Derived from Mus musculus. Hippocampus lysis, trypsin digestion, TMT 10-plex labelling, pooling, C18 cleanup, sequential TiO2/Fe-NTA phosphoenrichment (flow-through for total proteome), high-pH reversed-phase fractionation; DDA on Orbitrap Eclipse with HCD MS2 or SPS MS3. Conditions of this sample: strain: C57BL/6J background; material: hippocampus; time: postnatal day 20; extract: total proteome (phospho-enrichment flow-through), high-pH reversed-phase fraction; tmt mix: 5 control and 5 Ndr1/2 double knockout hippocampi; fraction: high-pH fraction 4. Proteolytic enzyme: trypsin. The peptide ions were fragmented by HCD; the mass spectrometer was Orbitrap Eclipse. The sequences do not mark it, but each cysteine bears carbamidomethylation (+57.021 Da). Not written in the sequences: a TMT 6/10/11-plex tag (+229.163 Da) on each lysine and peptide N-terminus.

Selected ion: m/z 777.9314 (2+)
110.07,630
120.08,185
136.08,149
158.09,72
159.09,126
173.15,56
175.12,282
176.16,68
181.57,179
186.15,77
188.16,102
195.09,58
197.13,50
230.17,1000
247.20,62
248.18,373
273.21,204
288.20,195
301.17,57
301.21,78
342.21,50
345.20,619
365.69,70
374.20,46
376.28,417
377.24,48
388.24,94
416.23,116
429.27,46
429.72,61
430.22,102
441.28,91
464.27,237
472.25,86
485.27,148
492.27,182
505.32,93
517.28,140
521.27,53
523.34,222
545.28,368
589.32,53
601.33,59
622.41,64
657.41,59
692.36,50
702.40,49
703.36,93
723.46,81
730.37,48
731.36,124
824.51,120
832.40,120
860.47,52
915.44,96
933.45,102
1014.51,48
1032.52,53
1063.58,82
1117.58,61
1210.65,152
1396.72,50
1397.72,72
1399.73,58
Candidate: DAEWTTVFK (99%)
Formula: C67[13C]8H113N13[15N]2O20
Calculated monoisotopic mass: 1553.8495 Da
Explained intensity: 46%
Bond coverage: 8 of 8
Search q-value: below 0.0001
Species: Mus musculus
Precursor neutral mass: 1553.848 Da
Peak labels:
  120.08 immonium F
  159.09 immonium W
  230.17 tag ion
  345.20 b1
  376.28 y1
  388.24 a2
  416.23 b2
  517.28 a3
  523.34 y2
  545.28 b3
  622.41 y3
  703.36 a4
  723.46 y4
  731.36 b4
  824.51 y5
  832.40 b5
  915.44 b6-H2O
  933.45 b6
  1014.51 b7-H2O
  1032.52 b7